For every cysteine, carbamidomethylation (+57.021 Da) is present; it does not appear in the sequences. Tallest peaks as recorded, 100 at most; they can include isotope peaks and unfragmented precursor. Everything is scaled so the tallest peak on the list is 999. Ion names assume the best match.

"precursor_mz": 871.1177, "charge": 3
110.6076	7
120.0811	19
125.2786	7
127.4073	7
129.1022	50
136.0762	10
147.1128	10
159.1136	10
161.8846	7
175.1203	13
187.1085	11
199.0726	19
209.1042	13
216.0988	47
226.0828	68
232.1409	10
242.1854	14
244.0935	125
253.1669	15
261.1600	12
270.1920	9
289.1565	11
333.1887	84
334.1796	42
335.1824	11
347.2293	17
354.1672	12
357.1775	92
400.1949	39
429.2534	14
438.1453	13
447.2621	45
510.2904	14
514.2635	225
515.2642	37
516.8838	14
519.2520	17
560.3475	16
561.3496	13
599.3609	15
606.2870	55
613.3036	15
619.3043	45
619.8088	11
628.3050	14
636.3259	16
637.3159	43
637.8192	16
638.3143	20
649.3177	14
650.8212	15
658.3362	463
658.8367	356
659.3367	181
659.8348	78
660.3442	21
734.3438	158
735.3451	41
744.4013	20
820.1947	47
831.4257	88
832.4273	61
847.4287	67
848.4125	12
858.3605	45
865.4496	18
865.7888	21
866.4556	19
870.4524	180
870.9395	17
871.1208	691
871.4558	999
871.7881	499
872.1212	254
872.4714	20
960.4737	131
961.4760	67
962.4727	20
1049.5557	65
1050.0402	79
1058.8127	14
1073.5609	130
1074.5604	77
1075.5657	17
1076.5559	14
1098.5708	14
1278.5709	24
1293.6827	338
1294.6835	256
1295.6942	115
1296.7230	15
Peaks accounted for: 120.08 F immonium, 175.12 y1, 216.10 GAS internal, 232.14 y2, 253.17 b2-NH3, 270.19 b2, 333.19 y3, 334.18 SVF internal, 335.18 SVF internal iso1, 447.26 SVFI internal, 514.26 b4, 515.26 b4 iso1, 519.25 y5, 606.29 y6, 734.34 y8, 735.35 y8 iso1, 847.43 y9, 865.45 parent-NH3+++, 865.79 parent-NH3+++ iso1, 871.12 parent+++, 871.46 parent+++ iso1, 871.79 parent+++ iso2, 872.12 parent+++ iso3, 1049.56 y19++, 1293.68 y13, 1294.68 y13 iso1, 1295.69 y13 iso2
Top hit: LREDFRMQNKSVFILGASGETGR
Certainty: high, 90%
Modifications: none
Molecular formula: C112H183N35O35S
Theoretical neutral mass: 2610.3337 Da
Intensity explained: 58%
Protein: Protein HTATIP2 (HTATIP2, Q9BUP3)
Taxon: Homo sapiens
Observed mass: 2610.331 Da

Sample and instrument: The sample analysed here came from Homo sapiens. Cleavage enzyme: trypsin. Tandem mass spectra were obtained by HCD.